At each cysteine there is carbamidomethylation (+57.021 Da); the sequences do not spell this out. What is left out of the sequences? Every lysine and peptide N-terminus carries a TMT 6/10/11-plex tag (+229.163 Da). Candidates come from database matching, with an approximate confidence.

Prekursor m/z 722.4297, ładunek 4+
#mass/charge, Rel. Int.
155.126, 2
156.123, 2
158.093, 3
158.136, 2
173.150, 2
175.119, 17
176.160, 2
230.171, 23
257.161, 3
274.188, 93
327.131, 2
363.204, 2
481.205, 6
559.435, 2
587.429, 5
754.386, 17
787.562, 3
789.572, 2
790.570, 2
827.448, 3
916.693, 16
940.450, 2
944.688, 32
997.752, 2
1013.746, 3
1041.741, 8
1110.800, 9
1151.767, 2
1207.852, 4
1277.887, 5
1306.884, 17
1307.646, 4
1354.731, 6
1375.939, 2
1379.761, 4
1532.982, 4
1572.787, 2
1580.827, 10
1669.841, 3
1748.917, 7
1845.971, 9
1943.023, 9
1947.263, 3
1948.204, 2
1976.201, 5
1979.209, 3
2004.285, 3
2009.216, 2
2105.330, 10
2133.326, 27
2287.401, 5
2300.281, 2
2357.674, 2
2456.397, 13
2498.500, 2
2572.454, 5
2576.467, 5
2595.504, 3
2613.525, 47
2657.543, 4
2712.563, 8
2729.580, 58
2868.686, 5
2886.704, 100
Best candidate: KKPPPAPEGKGEPGPNDVR
P(correct): 99%
Lower-ranked matches: nothing close
Precursor mass error: -0.1 ppm
Matched intensity: 75%
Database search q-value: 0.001
Source protein: La-related protein 1 (LARP1, Q6PKG0)
Ion assignments:
- y1-NH3, 158.09
- y1, 175.12
- tag ion, 230.17
- y2-NH3, 257.16
- y2, 274.19
- internal-PND, 327.13
- internal-PPPA, 363.20
- internal-PGPND, 481.21
- a1, 559.44
- b1, 587.43
- y7, 754.39
- internal-PEGKGE, 827.45
- a2, 916.69
- y9, 940.45
- b2, 944.69
- a3, 1013.75
- b3, 1041.74
- b6, 1306.88
- y11, 1354.73
- b8, 1532.98
- y13, 1580.83
- y15, 1748.92
- y16, 1845.97
- y17, 1943.02
- b10, 1947.26
- b11, 2004.29
- a12, 2105.33
- b12, 2133.33
- b14, 2287.40
- y18, 2300.28
- b16, 2498.50
- b17-H2O, 2595.50
- b17, 2613.53
- prec, 2886.70

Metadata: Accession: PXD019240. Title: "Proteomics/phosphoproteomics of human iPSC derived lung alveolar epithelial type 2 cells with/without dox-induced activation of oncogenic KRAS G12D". Sample from Homo sapiens. Recorded for this sample: strain: iPSC line with NKX2-1 GFP and SFTPC tdTomato reporters; material: iPSC-derived alveolar epithelial type 2 cells; genotype: doxycycline-inducible KRAS G12D in AAVS1; extract: whole proteome; tmt mix: doxycycline vs vehicle. The protein sample was treated with trypsin for digestion. Run on Q Exactive HF-X. Processing: isotope clusters collapsed and converted to charge 1; other peaks left as measured.